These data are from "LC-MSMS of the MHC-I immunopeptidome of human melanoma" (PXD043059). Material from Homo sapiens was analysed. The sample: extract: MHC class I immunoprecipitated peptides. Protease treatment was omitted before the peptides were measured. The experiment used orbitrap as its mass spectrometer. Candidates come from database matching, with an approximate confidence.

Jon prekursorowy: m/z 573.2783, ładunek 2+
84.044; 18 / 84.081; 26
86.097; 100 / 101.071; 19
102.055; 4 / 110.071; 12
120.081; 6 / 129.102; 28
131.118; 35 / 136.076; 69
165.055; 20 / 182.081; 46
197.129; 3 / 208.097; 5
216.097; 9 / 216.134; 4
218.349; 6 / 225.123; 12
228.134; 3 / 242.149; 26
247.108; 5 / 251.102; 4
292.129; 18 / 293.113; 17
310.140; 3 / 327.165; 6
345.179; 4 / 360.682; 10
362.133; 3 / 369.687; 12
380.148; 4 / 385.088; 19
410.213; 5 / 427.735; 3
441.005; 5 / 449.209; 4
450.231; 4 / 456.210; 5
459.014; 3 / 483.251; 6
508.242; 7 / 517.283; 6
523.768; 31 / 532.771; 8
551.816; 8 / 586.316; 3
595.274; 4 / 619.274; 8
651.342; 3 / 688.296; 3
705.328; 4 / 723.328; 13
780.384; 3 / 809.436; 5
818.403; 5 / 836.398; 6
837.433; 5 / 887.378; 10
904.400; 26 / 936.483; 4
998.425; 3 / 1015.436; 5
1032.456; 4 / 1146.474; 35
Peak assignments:
86.097 L/I immonium
136.076 Y immonium
182.081 y1
84.081 K-17 immonium
904.400 y7
242.149 b2
101.071 Q immonium
292.129 y2-18
84.044 E-18 immonium
293.113 y2-17
225.123 b2-17
887.378 y7-17
216.097 internal QS
1015.436 y8-17
818.403 b7-18
380.148 y3-17
102.055 E immonium
216.134 internal SK
251.102 internal YS
1032.456 y8
586.316 b5
310.140 y2
Sequence: LQSKEYSQY
Certainty: firm, 99%
Other possibilities: none found
Modifications: none; Formula: C51H76N12O18; Calculated monoisotopic mass: 1144.5401 Da; Precursor error: +1.7 ppm; Matched intensity: 54%; Backbone bonds with an ion: 5 of 8; Protein: ATP-dependent RNA helicase DHX15 (DHX15, O43143); Measured neutral mass: 1144.542 Da; Order not shown by the fragments: S3-E5, Y6-S7